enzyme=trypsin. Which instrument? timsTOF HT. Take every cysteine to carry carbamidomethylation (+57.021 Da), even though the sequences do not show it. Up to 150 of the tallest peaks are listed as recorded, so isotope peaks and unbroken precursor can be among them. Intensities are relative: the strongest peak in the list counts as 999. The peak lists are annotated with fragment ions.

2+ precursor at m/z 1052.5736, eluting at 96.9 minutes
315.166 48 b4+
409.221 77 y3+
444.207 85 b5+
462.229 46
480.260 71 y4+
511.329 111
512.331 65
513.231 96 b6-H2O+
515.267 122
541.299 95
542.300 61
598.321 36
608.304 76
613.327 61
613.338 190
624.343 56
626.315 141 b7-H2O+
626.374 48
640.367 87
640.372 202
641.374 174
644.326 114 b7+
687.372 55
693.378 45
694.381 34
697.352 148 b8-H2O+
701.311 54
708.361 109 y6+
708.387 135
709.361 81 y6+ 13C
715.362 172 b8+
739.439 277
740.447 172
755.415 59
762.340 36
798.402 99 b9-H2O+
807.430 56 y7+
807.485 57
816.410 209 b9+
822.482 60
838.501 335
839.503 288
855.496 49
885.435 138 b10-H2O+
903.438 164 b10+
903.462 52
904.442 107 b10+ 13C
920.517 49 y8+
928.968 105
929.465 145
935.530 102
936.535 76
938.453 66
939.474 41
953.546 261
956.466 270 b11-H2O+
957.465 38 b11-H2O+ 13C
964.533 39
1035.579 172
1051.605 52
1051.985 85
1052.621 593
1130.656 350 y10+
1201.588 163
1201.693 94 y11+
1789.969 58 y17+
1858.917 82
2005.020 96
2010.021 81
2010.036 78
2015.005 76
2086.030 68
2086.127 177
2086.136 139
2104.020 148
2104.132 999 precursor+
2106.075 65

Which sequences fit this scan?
{"GASVESIATSAPLLVDLAYAR": "confident, 99%"}

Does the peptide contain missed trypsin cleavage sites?
No.

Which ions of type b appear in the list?
b4, b5, b7, b8, b9 and b10.